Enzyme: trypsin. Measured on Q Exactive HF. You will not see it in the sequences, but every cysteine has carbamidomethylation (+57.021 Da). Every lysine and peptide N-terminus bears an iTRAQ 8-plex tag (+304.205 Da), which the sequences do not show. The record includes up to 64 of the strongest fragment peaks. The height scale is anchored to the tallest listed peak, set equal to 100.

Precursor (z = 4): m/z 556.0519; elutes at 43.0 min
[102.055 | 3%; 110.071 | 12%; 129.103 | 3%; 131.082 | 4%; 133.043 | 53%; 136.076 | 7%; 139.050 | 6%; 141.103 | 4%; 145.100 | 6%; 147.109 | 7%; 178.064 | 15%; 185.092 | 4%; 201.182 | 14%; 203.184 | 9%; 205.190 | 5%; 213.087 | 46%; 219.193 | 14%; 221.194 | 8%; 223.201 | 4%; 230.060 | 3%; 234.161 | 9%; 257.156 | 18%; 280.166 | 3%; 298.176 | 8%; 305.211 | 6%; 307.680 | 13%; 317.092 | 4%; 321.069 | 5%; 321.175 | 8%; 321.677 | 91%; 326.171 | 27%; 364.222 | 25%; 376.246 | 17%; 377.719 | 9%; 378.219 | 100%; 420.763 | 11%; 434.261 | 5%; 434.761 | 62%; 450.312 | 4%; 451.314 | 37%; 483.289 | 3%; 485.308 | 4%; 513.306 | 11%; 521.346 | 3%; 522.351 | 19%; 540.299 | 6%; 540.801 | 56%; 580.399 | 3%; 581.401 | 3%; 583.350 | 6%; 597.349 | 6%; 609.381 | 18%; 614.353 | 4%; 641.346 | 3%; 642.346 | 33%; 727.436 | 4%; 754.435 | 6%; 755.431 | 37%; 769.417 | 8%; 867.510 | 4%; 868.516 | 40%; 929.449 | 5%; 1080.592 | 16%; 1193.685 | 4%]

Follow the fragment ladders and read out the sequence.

The 4+ precursor at m/z 556.0519 corresponds to a neutral mass of 2220.178 Da.

The y-ion series, read from the C-terminus, with a start of 19.018 (water plus a proton):
y1 451.314: +432.296 = K(+304.21)
y2 522.351: +71.037 = A
y3 609.381: +87.030 = S
y4 769.417: +160.036 = C(+57.02)
y5 929.449: +160.032 = C(+57.02)
Going from the last y ion to the whole peptide (MH+): 1291.74 = a stretch that the mass alone does not identify

The b series goes from the N-terminus, and its starting value is a proton (1.007):
b1 376.246: +375.239 = A with the terminal +304.21
b2 513.306: +137.060 = H
b3 642.346: +129.040 = E
b4 755.431: +113.085 = L/I
b5 868.516: +113.085 = L/I
b7 1080.592: +212.076 = a gap consistent with D + P
b8 1193.685: +113.093 = L/I

Given the precursor mass, the b ion at 1193.685 and the y ion at 929.449 break bonds that are 99.06 apart: V

From these steps alone: AHELL{212.076}LVCCSAK. Leu and Ile weigh the same, so both are written L.

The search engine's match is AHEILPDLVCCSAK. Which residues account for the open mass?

212.076 Da is PD, whose residues add up to 212.080.
The peptide's calculated mass is 2220.186 Da.

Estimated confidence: 0.99
Annotation:
* 451.314 = y1
* 522.351 = y2
* 609.381 = y3
* 769.417 = y4
* 929.449 = y5
* 376.246 = b1
* 513.306 = b2
* 257.156 = b2^2+
* 642.346 = b3
* 321.677 = b3^2+
* 755.431 = b4
* 378.219 = b4^2+
* 868.516 = b5
* 434.761 = b5^2+
* 483.289 = b6^2+
* 1080.592 = b7
* 540.801 = b7^2+
* 1193.685 = b8
* 597.349 = b8^2+
* 485.308 = a2
* 614.353 = a3
* 727.436 = a4
* 185.092 = internal-PD-CO
* 213.087 = internal-PD
* 321.069 = internal-CC
* 326.171 = internal-LPD
* 102.055 = E immonium
* 110.071 = H immonium
* 133.043 = C(cam) immonium
* 305.211 = intact tag